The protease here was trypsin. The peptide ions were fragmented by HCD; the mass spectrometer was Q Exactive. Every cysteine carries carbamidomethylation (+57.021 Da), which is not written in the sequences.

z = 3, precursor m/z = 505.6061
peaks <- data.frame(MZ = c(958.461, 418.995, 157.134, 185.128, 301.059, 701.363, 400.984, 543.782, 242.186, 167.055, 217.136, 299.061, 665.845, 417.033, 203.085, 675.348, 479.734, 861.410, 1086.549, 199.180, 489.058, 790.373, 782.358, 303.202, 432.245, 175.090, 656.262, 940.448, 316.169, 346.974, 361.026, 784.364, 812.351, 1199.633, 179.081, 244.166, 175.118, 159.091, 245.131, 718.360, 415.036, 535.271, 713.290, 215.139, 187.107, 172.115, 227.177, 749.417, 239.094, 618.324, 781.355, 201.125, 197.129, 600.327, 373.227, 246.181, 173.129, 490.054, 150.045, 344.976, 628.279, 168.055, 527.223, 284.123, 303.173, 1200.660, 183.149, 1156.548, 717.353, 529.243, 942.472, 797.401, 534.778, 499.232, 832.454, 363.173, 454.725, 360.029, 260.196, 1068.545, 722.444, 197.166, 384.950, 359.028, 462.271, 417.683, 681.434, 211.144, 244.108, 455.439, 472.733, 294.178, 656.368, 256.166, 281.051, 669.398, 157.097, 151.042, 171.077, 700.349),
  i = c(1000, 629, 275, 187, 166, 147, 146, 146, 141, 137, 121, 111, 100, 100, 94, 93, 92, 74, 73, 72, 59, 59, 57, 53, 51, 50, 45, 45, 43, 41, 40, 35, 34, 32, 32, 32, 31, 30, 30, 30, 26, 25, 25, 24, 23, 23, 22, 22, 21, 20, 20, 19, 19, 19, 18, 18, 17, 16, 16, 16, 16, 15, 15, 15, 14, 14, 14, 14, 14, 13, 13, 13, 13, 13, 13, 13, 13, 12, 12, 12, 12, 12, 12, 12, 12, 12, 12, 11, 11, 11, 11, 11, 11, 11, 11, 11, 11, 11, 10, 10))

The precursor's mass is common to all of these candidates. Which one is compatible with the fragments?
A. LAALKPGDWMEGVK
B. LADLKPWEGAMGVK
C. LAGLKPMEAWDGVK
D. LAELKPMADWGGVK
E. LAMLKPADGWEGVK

E, peptide LAMLKPADGWEGVK.

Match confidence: secure, 99%
Labelled peaks: {"157.097": "GV internal", "157.134": "a2", "159.091": "Imm-W", "175.090": "AM-CO internal", "185.128": "b2", "203.085": "AM internal", "217.136": "ML-CO internal", "242.186": "LK internal", "244.108": "GW internal", "245.131": "ML internal", "246.181": "y2", "284.123": "PAD internal", "303.202": "y3", "316.169": "b3", "373.227": "MLK internal", "432.245": "y4", "479.734": "y9++", "527.223": "PADGW internal", "534.778": "y10-H2O++", "535.271": "y10-NH3++", "543.782": "y10++", "600.327": "y11++", "618.324": "y5", "656.262": "PADGWE internal", "665.845": "y12++", "675.348": "y6", "701.363": "y13++", "790.373": "y7", "861.410": "y8", "940.448": "y9-H2O", "958.461": "y9", "1068.545": "y10-H2O", "1086.549": "y10", "1199.633": "y11"}